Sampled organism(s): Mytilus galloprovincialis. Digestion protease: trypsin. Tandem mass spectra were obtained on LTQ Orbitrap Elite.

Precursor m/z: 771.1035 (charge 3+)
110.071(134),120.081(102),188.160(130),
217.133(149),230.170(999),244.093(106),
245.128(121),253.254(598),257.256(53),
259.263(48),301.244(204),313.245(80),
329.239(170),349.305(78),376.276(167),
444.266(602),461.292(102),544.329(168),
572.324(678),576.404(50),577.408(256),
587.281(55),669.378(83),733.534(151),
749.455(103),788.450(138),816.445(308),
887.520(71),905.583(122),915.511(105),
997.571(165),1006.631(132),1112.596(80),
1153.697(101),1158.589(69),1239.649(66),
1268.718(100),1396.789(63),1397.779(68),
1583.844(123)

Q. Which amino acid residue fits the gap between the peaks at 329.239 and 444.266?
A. The match is aspartate (D): gap 115.027, residue mass 115.027.

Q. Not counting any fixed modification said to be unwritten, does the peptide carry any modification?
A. Yes. Modification entry: a TMT 6/10/11-plex tag on the N-terminus, a TMT 6/10/11-plex tag on K13 and a TMT 6/10/11-plex tag on K14.

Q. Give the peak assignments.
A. 376.276 (y1), 733.534 (y2), 905.583 (y4), 1006.631 (y5), 1153.697 (y6), 1268.718 (y7), 1396.789 (y8), 329.239 (b1), 444.266 (b2), 572.324 (b3), 669.378 (b4), 816.445 (b5), 915.511 (b6), 1158.589 (b8), 301.244 (a1), 544.329 (a3), 788.450 (a5), 887.520 (a6), 217.133 (int PF-28), 244.093 (int DQ), 245.128 (int PF), 587.281 (int PFVQD), 120.081 (immonium F), 230.170 (intact tag)

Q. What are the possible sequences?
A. (+229.16)-VDQPFVQDFTGDK(+229.16)K(+229.16)
Certainty: 0.99

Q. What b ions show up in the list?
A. b1, b2, b3, b4, b5, b6 and b8.